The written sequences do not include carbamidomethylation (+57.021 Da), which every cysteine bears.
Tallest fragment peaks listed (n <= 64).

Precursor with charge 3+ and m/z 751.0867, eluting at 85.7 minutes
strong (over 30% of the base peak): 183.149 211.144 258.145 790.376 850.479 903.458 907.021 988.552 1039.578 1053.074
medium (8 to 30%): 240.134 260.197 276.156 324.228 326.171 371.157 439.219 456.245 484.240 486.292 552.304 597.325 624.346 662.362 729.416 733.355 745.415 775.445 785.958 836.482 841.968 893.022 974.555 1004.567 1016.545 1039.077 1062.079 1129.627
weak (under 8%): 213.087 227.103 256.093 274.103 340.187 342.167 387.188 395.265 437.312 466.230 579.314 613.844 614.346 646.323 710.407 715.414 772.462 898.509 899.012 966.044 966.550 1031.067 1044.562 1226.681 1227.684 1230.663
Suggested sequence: RIQTYLQSTRPIIELYEK (prob. 99%)
Modifications: none
Molecular formula: C102H167N27O30
Calculated monoisotopic mass: 2250.2372 Da
Error: +0.5 ppm
Bonds covered: 9 of 17
Matched peaks: internal PI-CO = 183.149 | internal PI = 211.144 | y2-H2O = 258.145 | y2 = 276.156 | internal PII = 324.228 | y3 = 439.219 | y4 = 552.304 | b10++ = 624.346 | b5 = 662.362 | b12++ = 729.416 | precursor-NH3+++ = 745.415 | b6 = 775.445 | b13++ = 785.958 | b14-NH3++ = 841.968 | b14++ = 850.479 | b15-NH3++ = 898.509 | b15-NH3++ M+1 = 899.012 | b15++ = 907.021 | b16++ = 988.552 | y8 = 1004.567 | y17-H2O++ = 1039.077 | y17-H2O++ M+1 = 1039.578 | b17-NH3++ = 1044.562 | b17++ = 1053.074 | b10-NH3 = 1230.663

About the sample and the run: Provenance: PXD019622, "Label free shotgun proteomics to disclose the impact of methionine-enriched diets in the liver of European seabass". organism=Dicentrarchus labrax. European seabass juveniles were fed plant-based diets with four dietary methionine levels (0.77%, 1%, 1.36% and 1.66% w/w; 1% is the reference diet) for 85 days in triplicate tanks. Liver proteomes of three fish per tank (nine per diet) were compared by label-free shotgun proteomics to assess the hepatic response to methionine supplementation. Liver protein extracted in urea/thiourea/CHAPS, 2-D cleanup, SP3 preparation, Trypsin/LysC digestion; nanoLC on 50 cm C18 EASY-Spray column coupled to Q Exactive, positive DDA top-10 HCD; TOP3 precursor-intensity label-free quantification. Protein digestion was performed with trypsin. Acquired on Q Exactive.